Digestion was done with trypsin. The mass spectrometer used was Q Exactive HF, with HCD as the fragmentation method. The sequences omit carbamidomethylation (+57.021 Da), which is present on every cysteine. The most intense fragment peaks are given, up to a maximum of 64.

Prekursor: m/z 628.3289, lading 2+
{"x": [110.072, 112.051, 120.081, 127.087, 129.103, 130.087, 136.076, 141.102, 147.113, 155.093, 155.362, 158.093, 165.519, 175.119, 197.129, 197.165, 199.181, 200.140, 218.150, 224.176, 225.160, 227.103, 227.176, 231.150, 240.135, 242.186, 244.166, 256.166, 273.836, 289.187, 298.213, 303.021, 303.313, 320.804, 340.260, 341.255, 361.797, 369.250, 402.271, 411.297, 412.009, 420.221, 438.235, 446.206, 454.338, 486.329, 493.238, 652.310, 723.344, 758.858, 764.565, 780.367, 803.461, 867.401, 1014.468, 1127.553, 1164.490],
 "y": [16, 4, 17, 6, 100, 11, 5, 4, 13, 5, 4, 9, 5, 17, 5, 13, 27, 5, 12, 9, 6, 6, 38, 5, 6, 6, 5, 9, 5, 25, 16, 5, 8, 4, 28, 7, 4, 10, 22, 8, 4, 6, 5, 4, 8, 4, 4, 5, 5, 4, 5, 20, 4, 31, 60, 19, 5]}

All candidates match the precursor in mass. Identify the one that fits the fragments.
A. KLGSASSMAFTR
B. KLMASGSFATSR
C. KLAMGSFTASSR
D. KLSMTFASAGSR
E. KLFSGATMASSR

Pick E, KLFSGATMASSR.

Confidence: 99%
Fragment ions: imm(F) at 120.081, y1-NH3 at 158.093, y1 at 175.119, b2-H2O at 224.176, b2-NH3 at 225.160, b2 at 242.186, y4 at 420.221, y6 at 652.310, y7 at 723.344, y8 at 780.367, y9 at 867.401, y10 at 1014.468, y11 at 1127.553